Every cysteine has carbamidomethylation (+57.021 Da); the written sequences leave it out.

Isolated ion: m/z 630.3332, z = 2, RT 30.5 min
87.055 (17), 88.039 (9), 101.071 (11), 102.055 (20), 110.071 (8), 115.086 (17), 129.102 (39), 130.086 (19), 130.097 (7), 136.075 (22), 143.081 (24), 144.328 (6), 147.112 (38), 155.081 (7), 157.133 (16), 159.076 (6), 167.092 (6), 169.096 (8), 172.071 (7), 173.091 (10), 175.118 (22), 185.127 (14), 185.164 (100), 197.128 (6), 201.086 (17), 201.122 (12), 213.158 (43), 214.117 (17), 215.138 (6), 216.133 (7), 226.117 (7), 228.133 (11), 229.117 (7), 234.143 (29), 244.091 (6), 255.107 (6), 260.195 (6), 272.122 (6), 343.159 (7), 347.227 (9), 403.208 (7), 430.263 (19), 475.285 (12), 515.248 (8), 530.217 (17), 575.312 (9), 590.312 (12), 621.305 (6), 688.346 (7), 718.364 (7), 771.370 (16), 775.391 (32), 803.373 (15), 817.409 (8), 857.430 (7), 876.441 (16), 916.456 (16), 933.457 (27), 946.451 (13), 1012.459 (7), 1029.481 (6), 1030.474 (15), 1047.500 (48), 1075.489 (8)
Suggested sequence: VLNGTGQDQLSK
How sure: 0.99
Alternative assignments: none found
Modifications: none
Molecular formula: C52H90N16O20
Matched intensity: 56%
Precursor neutral mass: 1258.652 Da
Stretches of unproven order: V1-L2
Ions assigned: 87.055 immonium N, 88.039 immonium D, 101.071 immonium Q, 129.102 y1-H2O, 130.086 y1-NH3, 147.112 y1, 159.076 internal GT, 172.071 internal NG, 185.164 a2, 201.122 internal LS, 213.158 b2, 216.133 y2-H2O, 228.133 internal LN, 234.143 y2, 244.091 internal QD, 347.227 y3, 475.285 y4, 515.248 y10-H2O++, 590.312 y5, 718.364 y6, 775.391 y7, 876.441 y8, 933.457 y9, 1029.481 y10-H2O, 1030.474 y10-NH3, 1047.500 y10

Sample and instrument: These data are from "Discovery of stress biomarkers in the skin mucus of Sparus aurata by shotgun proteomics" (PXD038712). Source organism: Sparus aurata. Sample conditions: material: skin mucus; treatment: repeated net-handling. Digestion of the proteins employed trypsin. These spectra were measured on Q Exactive.